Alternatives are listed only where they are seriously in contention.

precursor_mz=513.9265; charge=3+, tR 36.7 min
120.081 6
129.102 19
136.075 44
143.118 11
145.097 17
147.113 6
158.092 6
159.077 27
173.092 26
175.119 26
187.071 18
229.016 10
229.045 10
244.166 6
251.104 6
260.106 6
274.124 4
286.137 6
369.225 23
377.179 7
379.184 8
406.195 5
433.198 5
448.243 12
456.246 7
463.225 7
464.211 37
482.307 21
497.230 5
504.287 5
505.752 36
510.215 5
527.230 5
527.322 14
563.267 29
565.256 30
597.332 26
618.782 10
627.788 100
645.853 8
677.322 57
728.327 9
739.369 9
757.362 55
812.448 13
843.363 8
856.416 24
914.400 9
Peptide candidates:
1) VKEVAVADYTSSDR [99%]
PTMs: none; Molecular formula: C65H106N18O25; Precursor error: +0.0 ppm; Intensity explained: 25%; Bonds covered: 8 of 13; Protein match: 85/88 kDa calcium-independent phospholipase A2 (PLA2G6, O60733); Observed mass: 1538.758 Da; Order not fixed by the main ion series: V1-A5, S12-D13
Annotated peaks:
* 136.075 = immonium Y
* 158.092 = y1-NH3
* 175.119 = y1
* 274.124 = y5-H2O^2
* 377.179 = y3
* 464.211 = y4
* 527.322 = b5
* 565.256 = y5
* 728.327 = y6
* 812.448 = b8
* 843.363 = y7
* 914.400 = y8
Likely co-fragmented peptide: TAVC[Carbamidomethyl]DIPPR (2+, m/z 514.76): b2 173.092, y3 369.225, y4 482.307, y5 597.332, b7 757.362

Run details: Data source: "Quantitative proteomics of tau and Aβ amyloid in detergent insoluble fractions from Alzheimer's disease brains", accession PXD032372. Sample: Homo sapiens. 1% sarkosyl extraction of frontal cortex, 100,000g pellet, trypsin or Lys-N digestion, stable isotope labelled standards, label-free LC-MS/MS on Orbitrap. Sample conditions: material: frontal cortex; clinical group: Alzheimer's disease. The protein sample was treated with trypsin for digestion. Fragmentation was carried out by HCD, with Orbitrap Eclipse as the instrument.